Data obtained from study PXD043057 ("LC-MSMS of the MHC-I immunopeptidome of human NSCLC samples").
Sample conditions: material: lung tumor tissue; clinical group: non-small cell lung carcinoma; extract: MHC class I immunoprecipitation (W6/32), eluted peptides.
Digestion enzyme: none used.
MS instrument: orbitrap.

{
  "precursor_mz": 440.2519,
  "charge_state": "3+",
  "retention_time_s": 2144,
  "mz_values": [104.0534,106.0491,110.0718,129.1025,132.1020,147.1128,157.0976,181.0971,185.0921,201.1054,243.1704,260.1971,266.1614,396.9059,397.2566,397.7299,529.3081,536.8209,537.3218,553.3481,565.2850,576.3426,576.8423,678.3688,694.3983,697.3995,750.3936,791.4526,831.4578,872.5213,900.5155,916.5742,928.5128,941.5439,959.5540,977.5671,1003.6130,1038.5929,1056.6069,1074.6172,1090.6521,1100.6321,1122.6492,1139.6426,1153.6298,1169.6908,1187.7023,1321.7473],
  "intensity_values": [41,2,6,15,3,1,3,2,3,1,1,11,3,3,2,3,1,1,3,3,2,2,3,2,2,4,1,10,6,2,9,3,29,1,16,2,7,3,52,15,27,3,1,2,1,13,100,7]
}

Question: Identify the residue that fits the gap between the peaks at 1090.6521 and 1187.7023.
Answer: The spacing of 97.0502 matches proline (P), whose residue mass is 97.0528.

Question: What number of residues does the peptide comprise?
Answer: 11 residues in total.

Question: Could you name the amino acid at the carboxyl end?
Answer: L/I, that is, leucine or isoleucine.

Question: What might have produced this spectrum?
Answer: MPSSHRILHKL
Estimated confidence: almost certain
Competing matches: n/a

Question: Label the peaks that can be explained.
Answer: {"104.0534": "immonium M", "110.0718": "immonium H", "132.1020": "y1", "157.0976": "internal PS-CO", "185.0921": "internal PS", "201.1054": "a2", "243.1704": "y2-NH3", "260.1971": "y2", "266.1614": "internal HK", "397.2566": "y3", "536.8209": "y9-H2O^2", "565.2850": "internal PSSHR", "678.3688": "internal PSSHRI", "1003.6130": "y8", "1090.6521": "y9", "1169.6908": "y10-H2O", "1187.7023": "y10"}

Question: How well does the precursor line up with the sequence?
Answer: That is an error of -0.1 ppm, since the calculated m/z is 440.2519.

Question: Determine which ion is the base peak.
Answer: At m/z 1187.7023: y10, corresponding to the last 10 residues (PSSHRILHKL), charge 1+.